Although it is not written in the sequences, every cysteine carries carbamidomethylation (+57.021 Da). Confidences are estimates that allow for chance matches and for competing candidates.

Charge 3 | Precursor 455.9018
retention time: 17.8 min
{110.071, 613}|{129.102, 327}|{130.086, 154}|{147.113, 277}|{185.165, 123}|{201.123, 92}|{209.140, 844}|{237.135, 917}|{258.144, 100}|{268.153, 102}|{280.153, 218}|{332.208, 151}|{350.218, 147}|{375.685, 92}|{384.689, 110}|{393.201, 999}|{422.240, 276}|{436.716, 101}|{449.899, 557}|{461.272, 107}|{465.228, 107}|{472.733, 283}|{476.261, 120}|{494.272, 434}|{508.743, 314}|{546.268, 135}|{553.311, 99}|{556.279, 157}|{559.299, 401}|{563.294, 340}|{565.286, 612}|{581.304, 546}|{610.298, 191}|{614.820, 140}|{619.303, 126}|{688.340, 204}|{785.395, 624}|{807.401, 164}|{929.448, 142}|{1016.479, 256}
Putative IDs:
1. HVLSGSPEHFQK, probability 0.99
Modifications: none; Error: -0.1 ppm; Share of listed intensity explained: 95%; Bond coverage: 11 of 11; Measured neutral mass: 1364.684 Da
Identified fragments: 110.07 Imm-H, 129.10 y(1)-H2O, 130.09 y(1)-NH3, 147.11 y(1), 201.12 internal LS, 209.14 a(2), 237.14 b(2), 258.14 y(2)-NH3, 280.15 y(4)^2, 332.21 b(3)-H2O, 350.22 b(3), 384.69 y(6)-NH3^2, 393.20 y(6)^2, 422.24 y(3), 436.72 y(7)^2, 449.90 precursor-H2O^3, 465.23 y(8)^2, 472.73 b(9)^2, 476.26 b(5)-H2O, 494.27 b(5), 508.74 y(9)^2, 546.27 b(10)^2, 553.31 a(6), 556.28 y(10)-H2O^2, 559.30 y(4), 563.29 b(6)-H2O, 565.29 y(10)^2, 581.30 b(6), 610.30 b(11)^2, 614.82 y(11)^2, 688.34 y(5), 785.40 y(6), 807.40 b(8), 929.45 y(8), 1016.48 y(9)

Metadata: The sample: run type: standard. Ions fragmented via HCD. Source: synthetic peptides.